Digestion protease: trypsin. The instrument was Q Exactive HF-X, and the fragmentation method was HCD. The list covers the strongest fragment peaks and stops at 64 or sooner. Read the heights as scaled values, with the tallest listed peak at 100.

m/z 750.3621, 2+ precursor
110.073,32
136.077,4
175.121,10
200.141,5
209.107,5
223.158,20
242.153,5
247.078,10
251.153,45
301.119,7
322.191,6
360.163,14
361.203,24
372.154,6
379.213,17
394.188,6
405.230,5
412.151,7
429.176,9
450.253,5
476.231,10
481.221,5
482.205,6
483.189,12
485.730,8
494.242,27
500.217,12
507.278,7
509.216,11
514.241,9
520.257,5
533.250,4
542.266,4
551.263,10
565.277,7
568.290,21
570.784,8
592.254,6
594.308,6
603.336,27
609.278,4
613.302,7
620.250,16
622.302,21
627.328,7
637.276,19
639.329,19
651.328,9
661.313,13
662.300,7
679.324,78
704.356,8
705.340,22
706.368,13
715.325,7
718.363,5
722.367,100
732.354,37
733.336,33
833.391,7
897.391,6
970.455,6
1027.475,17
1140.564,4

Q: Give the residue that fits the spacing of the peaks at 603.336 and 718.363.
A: That is a gap of 115.027, so it matches aspartate (D) (residue mass 115.027).

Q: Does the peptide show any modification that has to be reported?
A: No, none to report.

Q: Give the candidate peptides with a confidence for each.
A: MDILGHDDPTMVR
ID confidence: confident, 99%
Alternative assignments: none close

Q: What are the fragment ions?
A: y1 +R (175.121), y3 +MV (405.230), y5 +PT (603.336), y6 +D (718.363), y7 +D (833.391), y8 +H (970.455), y8^2+ (485.730), y9 +G (1027.475), y9^2+ (514.241), y10 +L (1140.564), y10^2+ (570.784), y11^2+ +I (627.328), b2 +MD (247.078), b3 +I (360.163), b8 (897.391), immonium H (110.073)

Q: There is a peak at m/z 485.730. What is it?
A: Peak m/z 485.730 -> y8^2+: the last 8 residues (HDDPTMVR), charge 2+.

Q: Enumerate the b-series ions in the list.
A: b2, b3 and b8.